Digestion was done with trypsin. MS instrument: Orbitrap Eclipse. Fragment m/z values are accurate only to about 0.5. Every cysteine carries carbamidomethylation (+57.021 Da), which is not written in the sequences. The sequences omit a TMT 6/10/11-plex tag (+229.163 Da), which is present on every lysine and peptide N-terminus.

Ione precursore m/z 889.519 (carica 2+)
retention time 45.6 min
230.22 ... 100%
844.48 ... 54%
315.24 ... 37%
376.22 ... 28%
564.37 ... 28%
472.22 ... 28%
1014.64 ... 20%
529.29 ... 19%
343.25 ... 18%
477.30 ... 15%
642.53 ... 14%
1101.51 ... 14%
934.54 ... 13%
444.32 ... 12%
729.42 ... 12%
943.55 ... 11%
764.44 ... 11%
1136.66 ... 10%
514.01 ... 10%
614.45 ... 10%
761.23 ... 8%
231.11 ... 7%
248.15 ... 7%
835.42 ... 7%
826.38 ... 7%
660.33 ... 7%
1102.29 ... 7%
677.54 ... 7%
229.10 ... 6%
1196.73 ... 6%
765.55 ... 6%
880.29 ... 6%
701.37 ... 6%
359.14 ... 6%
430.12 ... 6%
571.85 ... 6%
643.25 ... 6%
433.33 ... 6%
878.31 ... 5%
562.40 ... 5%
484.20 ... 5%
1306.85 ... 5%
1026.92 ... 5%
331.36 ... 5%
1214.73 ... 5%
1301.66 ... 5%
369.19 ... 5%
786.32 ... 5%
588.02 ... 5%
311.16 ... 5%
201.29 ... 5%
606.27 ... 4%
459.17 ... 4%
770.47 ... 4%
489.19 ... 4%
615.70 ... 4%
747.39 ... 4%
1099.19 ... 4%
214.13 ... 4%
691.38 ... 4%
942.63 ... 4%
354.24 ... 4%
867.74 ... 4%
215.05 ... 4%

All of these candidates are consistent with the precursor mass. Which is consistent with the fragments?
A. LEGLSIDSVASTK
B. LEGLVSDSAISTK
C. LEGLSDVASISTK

C. Matches (b and y ions) = 12 for A, 15 for B and 20 for C.

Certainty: 0.99
Fragment assignments:
  315.24 a1
  343.25 b1
  359.14 y1-17
  376.22 y1
  444.32 a2
  472.22 b2
  477.30 y2
  529.29 b3
  564.37 y3
  614.45 a4
  642.53 b4
  660.33 y4-17
  677.54 y4
  701.37 a5
  729.42 b5
  747.39 y5-17
  764.44 y5
  765.55 y5 iso1
  826.38 b6-18
  835.42 y6
  844.48 b6
  934.54 y7
  943.55 b7
  1014.64 b8
  1101.51 b9
  1136.66 y9
  1196.73 b10-18
  1214.73 b10
  1301.66 b11
  1306.85 y11